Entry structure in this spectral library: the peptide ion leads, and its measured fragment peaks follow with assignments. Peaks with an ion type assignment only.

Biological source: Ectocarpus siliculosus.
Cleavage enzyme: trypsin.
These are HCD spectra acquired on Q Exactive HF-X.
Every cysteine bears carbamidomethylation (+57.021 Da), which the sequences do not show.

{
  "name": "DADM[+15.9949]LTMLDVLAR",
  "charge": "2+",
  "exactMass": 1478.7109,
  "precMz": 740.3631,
  "peaks": [[918.509, 1000, "y8+"], [817.461, 532, "y7+"], [302.098, 529, "b3+"], [686.421, 385, "y6+"], [1031.594, 378, "y9+"], [449.133, 362, "b4+"], [573.337, 306, "y5+"], [458.309, 302, "y4+"], [175.119, 272, "y1+"], [187.072, 220, "b2+"], [159.077, 164, "a2+"], [708.365, 162, "prec-CH4SO++"], [359.240, 161, "y3+"], [246.156, 157, "y2+"], [334.108, 101, "int(ADM[+15.9949])"]]
}
Match probability: 99%

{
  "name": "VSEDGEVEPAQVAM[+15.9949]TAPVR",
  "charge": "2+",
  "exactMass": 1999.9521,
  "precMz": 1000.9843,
  "peaks": [[1156.614, 1000, "y11+"], [1092.616, 409, "y11-CH4SO+"], [1285.657, 405, "y12+"], [1384.725, 213, "y13+"], [599.230, 199, "b6-H2O+"], [617.240, 184, "b6+"], [371.240, 168, "y3+"], [761.400, 161, "y7+"], [1221.660, 160, "y12-CH4SO+"], [302.098, 121, "int(EDG)"], [860.469, 106, "y8+"], [401.166, 91, "int(DGEV)"], [716.308, 84, "b7+"], [578.811, 80, "y11++"], [988.527, 76, "y9+"], [845.349, 74, "b8+"], [1320.733, 73, "y13-CH4SO+"], [175.119, 66, "y1+"], [332.109, 64, "int(SED)"], [698.297, 62, "b7-H2O+"], [543.325, 60, "y5+"], [431.176, 56, "b4+"], [286.140, 56, "int(GEV)"], [827.338, 54, "b8-H2O+"], [690.357, 52, "y6+"], [442.275, 49, "y4+"], [187.071, 49, "int(GE)"], [589.244, 48, "a6+"], [187.107, 45, "b2+"], [298.138, 44, "b3-H2O+"], [229.118, 43, "int(EV)"]]
}
Match probability: 99%